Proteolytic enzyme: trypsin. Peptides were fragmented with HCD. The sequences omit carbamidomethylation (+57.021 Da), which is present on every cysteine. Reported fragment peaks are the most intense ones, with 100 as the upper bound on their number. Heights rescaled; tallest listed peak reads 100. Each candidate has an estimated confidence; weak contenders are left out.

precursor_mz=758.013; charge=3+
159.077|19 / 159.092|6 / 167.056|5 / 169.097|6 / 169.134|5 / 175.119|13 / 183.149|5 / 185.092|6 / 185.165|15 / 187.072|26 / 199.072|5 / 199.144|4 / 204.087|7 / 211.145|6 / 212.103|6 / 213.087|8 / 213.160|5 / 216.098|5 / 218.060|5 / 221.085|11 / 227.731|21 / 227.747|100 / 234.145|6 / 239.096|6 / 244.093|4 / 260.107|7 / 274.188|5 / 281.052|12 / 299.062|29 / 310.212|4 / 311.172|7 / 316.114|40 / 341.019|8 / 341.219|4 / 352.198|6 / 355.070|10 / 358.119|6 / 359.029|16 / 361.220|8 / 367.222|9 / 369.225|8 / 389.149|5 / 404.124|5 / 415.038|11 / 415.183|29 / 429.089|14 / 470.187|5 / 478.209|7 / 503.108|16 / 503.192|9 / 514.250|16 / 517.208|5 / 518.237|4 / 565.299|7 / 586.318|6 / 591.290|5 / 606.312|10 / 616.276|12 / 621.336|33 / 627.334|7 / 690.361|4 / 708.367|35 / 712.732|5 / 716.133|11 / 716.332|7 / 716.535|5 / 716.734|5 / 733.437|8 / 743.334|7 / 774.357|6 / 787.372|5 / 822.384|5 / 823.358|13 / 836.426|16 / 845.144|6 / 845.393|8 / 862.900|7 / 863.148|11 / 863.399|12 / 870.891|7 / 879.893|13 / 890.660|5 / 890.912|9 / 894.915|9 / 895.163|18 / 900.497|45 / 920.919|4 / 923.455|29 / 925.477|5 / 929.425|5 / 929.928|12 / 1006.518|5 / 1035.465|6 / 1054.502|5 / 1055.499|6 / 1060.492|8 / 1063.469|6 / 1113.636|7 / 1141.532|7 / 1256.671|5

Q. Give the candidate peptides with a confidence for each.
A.
#1 DAEVVLCGGTESMSQSPYSVR: very high

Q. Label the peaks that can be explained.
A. a2 = 159.077, y1 = 175.119, b2 = 187.072, internal GGT = 216.098, y2 = 274.188, y5^2 = 311.172, b3 = 316.114, y3 = 361.220, b4 = 415.183, b5 = 514.250, y5 = 621.336, b6 = 627.334, y6-H2O = 690.361, y6 = 708.367, y14^2 = 743.334, b7 = 787.372, y15^2 = 823.358, y7 = 836.426, y16-H2O^2 = 870.891, y16^2 = 879.893, y17-NH3^2 = 920.919, y8 = 923.455, y17^2 = 929.425, y9 = 1054.502, y9+i = 1055.499, y10 = 1141.532

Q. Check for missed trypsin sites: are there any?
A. Zero missed sites.